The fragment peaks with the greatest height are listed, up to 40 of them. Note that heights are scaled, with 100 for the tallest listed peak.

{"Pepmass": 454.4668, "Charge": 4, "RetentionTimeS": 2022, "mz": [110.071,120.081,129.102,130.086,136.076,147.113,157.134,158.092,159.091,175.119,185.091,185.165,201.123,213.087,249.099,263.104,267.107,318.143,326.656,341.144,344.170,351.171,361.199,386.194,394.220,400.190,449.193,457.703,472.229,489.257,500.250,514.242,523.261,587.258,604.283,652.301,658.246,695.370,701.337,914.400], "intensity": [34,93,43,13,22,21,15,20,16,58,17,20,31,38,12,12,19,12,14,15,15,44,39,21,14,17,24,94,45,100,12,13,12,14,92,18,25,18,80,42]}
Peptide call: KQHEEFDLSPDQWR (99%)
Elemental formula: C80H115N23O26; Precursor error: -0.1 ppm; Matched intensity: 83%; Bonds covered: 11 of 13; Neutral mass: 1813.838 Da; Order not shown by the fragments: K1-H3
Marked peaks: 110.071 is imm. H | 120.081 is b2-H2O^2 | 158.092 is y1-NH3 | 159.091 is imm. W | 175.119 is y1 | 185.091 is int SP | 201.123 is int LS | 213.087 is int PD | 249.099 is int HE-H2O | 263.104 is int FD | 267.107 is int HE | 318.143 is b5-NH3^2 | 326.656 is b5^2 | 341.144 is int PDQ | 344.170 is y2-NH3 | 351.171 is y5^2 | 361.199 is y2 | 394.220 is b3 | 400.190 is b6^2 | 449.193 is b7-NH3^2 | 457.703 is b7^2 | 472.229 is y3-NH3 | 489.257 is y3 | 514.242 is b8^2 | 523.261 is b4 | 587.258 is y4-NH3 | 604.283 is y4 | 652.301 is b5 | 701.337 is y5 | 914.400 is b7

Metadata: Tandem mass spectra were obtained by HCD. The peptides are synthetic standards.